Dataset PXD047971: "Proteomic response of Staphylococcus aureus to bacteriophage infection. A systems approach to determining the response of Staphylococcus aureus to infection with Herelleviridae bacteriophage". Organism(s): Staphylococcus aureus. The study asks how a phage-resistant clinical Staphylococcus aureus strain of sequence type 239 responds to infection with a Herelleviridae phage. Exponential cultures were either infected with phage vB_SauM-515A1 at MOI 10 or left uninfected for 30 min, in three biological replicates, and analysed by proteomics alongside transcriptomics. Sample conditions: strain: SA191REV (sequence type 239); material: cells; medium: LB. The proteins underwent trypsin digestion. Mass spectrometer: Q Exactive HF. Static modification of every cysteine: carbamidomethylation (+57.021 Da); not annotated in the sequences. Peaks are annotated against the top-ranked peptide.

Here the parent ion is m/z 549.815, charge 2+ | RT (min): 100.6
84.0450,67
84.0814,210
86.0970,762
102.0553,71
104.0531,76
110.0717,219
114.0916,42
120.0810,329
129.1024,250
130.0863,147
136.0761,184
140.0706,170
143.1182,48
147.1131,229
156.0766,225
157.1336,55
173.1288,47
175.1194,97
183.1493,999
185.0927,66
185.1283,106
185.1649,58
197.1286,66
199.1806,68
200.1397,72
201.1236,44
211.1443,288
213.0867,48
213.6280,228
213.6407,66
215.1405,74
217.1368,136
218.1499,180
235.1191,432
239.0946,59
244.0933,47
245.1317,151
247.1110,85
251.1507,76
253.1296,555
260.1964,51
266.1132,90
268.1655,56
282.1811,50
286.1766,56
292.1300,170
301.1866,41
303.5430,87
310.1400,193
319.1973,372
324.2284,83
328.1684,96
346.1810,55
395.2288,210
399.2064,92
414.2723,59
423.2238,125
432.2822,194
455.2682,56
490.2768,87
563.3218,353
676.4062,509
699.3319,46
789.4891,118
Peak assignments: 84.0450 is a1 | 84.0814 is immonium K-NH3 | 86.0970 is immonium L/I | 104.0531 is immonium M | 129.1024 is y1-H2O | 130.0863 is y1-NH3 | 147.1131 is y1 | 185.0927 is a2 | 200.1397 is y2-H2O | 201.1236 is y2-NH3 | 213.0867 is b2 | 218.1499 is y2 | 268.1655 is int. LTA-H2O | 286.1766 is int. LTA | 292.1300 is b3-H2O | 301.1866 is y3-H2O | 310.1400 is b3 | 319.1973 is y3 | 324.2284 is int. PII | 328.1684 is int. MLT-H2O | 346.1810 is int. MLT | 395.2288 is a4 | 414.2723 is y4-H2O | 423.2238 is b4 | 432.2822 is y4 | 455.2682 is int. PIIM | 563.3218 is y5 | 676.4062 is y6 | 789.4891 is y7
Likeliest peptide: [Gln->pyro-Glu]-QTPIIMLTAK (99%)
Modified residues: cyclisation to pyroglutamate on the N-terminus; Chemical formula: C50H87N11O14S; Calculated mass: 1097.6155 Da; Share of listed intensity explained: 47%; Neutral mass: 1097.615 Da; Residues whose order the peaks leave open: Q1-T2